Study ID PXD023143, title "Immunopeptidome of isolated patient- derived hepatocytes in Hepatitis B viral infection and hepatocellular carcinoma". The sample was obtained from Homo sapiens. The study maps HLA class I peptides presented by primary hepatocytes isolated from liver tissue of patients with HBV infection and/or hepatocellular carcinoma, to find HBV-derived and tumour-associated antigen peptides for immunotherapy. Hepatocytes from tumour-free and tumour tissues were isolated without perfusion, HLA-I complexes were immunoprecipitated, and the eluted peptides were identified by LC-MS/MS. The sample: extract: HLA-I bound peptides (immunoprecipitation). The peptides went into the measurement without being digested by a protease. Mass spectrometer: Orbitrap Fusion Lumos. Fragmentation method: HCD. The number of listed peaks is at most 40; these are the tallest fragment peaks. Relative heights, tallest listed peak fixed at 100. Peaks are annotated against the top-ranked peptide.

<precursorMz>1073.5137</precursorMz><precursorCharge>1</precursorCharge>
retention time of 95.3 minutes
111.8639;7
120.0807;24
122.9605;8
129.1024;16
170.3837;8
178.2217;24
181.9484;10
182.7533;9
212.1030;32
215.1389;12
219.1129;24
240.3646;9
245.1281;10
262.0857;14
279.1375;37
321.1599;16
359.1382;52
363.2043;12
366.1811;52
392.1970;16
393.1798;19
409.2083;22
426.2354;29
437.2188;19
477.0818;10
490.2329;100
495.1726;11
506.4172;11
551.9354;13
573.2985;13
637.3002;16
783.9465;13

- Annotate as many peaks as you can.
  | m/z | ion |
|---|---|
| 120.0807 | Imm-F |
| 212.1030 | PN internal |
| 215.1389 | y2-CH4SO |
| 219.1129 | b2 |
| 245.1281 | FP internal |
| 262.0857 | NM[Oxidation] internal |
| 279.1375 | y2 |
| 359.1382 | PNM[Oxidation] internal |
| 366.1811 | b3 |
| 393.1798 | y3 |
| 426.2354 | y4-CH4SO |
| 437.2188 | b4 |
| 490.2329 | y4 |
| 637.3002 | y5 |

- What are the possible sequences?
  1. FAFAFPNM[Oxidation]L [high]